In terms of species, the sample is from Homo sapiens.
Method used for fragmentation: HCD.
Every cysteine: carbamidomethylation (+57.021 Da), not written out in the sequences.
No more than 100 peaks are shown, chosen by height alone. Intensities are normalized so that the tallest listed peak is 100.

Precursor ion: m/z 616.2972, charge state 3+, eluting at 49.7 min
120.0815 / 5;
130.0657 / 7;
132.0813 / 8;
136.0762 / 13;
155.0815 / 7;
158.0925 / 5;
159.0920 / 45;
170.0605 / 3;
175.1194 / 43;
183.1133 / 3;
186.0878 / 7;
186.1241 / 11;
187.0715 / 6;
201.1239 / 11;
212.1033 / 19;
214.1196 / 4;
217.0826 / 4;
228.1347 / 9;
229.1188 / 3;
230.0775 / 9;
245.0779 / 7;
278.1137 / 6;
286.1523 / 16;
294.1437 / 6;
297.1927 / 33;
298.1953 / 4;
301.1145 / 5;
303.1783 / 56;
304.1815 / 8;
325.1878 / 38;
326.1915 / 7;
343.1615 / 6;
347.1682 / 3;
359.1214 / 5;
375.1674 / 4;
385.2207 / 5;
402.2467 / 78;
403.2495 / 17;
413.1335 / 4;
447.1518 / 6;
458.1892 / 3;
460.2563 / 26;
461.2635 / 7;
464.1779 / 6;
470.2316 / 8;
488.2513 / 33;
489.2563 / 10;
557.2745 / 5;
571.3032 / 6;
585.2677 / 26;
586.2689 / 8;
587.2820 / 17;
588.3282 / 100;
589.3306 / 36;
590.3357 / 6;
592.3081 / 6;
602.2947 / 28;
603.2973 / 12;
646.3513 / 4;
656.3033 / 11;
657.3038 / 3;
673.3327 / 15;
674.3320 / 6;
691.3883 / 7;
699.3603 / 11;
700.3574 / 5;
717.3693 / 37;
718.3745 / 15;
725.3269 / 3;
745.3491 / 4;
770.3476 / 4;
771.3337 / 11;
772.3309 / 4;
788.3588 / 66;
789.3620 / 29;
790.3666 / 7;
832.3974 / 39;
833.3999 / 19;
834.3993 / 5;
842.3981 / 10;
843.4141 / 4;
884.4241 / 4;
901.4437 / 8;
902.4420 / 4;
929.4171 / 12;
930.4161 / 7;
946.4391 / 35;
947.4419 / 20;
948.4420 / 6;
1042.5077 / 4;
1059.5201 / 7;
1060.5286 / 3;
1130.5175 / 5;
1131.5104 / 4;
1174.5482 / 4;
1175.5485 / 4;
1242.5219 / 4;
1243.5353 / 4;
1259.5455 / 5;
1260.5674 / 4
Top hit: PGGIYNADLNDEWVQR, 99%
Elemental formula: C81H119N23O27; Calculated monoisotopic mass: 1845.8646 Da; Error: +2.8 ppm; Intensity explained: 89%; Backbone bonds with an ion: 14 of 15; Stretches of unproven order: P1-G2
Peak annotations:
136.0762 → imm. Y
155.0815 → b2
158.0925 → y1-NH3
159.0920 → imm. W
175.1194 → y1
186.0878 → internal NA
187.0715 → internal AD
201.1239 → internal DL-CO
212.1033 → b3
217.0826 → internal DE-CO
228.1347 → internal LN
229.1188 → internal DL
230.0775 → internal ND
245.0779 → internal DE
278.1137 → internal YN
286.1523 → y2-NH3
297.1927 → a4
298.1953 → a4 isotope
301.1145 → internal NAD
303.1783 → y2
304.1815 → y2 isotope
325.1878 → b4
326.1915 → b4 isotope
343.1615 → internal DLN
359.1214 → internal NDE
385.2207 → y3-NH3
402.2467 → y3
403.2495 → y3 isotope
458.1892 → internal DLND
460.2563 → a5
461.2635 → a5 isotope
464.1779 → internal YNAD
488.2513 → b5
489.2563 → b5 isotope
571.3032 → y4-NH3
585.2677 → b6-NH3
586.2689 → b6-NH3 isotope
588.3282 → y4
589.3306 → y4 isotope
590.3357 → y4 2nd isotope
602.2947 → b6
603.2973 → b6 isotope
656.3033 → b7-NH3
657.3038 → b7-NH3 isotope
673.3327 → b7
674.3320 → b7 isotope
699.3603 → y5-H2O
700.3574 → y5-H2O isotope
717.3693 → y5
718.3745 → y5 isotope
770.3476 → b8-H2O
771.3337 → b8-NH3
772.3309 → b8-NH3 isotope
788.3588 → b8
789.3620 → b8 isotope
790.3666 → b8 2nd isotope
832.3974 → y6
833.3999 → y6 isotope
834.3993 → y6 2nd isotope
884.4241 → b9-NH3
901.4437 → b9
902.4420 → b9 isotope
929.4171 → y7-NH3
930.4161 → y7-NH3 isotope
946.4391 → y7
947.4419 → y7 isotope
948.4420 → y7 2nd isotope
1059.5201 → y8
1060.5286 → y8 isotope
1130.5175 → b11
1174.5482 → y9
1175.5485 → y9 isotope
1242.5219 → b12-NH3
1243.5353 → b12-NH3 isotope
1259.5455 → b12